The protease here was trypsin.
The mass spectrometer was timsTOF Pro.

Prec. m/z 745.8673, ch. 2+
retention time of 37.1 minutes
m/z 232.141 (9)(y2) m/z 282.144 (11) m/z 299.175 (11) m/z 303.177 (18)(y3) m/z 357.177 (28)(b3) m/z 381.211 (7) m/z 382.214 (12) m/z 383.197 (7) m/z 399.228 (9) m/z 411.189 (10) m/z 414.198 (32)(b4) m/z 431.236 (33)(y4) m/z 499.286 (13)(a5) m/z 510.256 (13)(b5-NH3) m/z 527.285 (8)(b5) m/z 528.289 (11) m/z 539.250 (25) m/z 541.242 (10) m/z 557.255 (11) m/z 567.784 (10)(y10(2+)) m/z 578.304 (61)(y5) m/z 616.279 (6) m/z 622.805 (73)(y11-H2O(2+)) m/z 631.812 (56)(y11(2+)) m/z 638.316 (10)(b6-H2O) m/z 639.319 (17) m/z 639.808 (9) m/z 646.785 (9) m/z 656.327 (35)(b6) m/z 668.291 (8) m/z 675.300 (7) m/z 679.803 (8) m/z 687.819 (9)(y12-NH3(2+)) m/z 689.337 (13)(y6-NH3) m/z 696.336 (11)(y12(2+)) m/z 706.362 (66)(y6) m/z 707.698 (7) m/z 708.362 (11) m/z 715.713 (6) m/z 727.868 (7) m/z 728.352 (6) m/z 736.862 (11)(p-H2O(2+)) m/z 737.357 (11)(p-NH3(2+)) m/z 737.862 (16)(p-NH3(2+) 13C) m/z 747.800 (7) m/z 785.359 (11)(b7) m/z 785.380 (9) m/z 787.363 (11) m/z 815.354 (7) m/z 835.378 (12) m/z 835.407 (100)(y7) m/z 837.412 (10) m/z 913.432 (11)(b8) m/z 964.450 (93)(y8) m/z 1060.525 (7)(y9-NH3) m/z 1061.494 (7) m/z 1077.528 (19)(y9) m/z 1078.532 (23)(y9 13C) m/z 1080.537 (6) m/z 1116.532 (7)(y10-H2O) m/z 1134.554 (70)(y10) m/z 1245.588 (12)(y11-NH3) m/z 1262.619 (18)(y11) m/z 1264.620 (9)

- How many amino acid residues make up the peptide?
  The peptide has 13 residues.

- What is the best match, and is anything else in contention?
  VEQGLEEQFQAGR
How sure: 0.99
Other contenders: n/a

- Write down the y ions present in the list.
  y2, y3, y4, y5, y6, y7, y8, y9, y10, y11 and y12.

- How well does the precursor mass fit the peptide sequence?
  The expected m/z is 745.8653, making the error +2.6 ppm.